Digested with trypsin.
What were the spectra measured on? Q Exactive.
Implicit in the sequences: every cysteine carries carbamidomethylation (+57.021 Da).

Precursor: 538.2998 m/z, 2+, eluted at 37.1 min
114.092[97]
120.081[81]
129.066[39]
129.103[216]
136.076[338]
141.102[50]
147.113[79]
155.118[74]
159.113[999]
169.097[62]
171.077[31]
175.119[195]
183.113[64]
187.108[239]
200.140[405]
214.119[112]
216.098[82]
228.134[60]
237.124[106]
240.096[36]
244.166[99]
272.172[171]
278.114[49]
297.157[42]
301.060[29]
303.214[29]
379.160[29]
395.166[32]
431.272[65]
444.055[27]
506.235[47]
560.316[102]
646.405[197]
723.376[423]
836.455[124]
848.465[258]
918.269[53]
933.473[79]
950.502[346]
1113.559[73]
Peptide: NISDFRVPK, probability 98%
Modified residues: none; Molecular formula: C48H78N14O14; Monoisotopic mass: 1074.5822 Da; Precursor mass error: +2.7 ppm; Matched intensity: 26%; From protein: ribose-phosphate diphosphokinase (prs, A0A0B7GTB7); Protein positions: 74-82; Precursor neutral mass: 1074.585 Da; Stretches of unproven order: N1-I2, S3-D4, F5-V7
Peak identities:
120.081	imm. F
129.103	y(1)-H2O+
147.113	y(1)+
200.140	a(2)+
228.134	b(2)+
244.166	y(2)+
297.157	b(3)-H2O+
506.235	internal SDFR
646.405	y(5)+
848.465	y(7)+
Likely interfering peptide: SVVNTYNIYEQKR/3 at m/z 538.62, with y(1)+ 175.119, b(2)+ 187.108, y(2)+ 303.214, y(3)+ 431.272, y(4)+ 560.316, y(5)+ 723.376, y(7)+ 950.502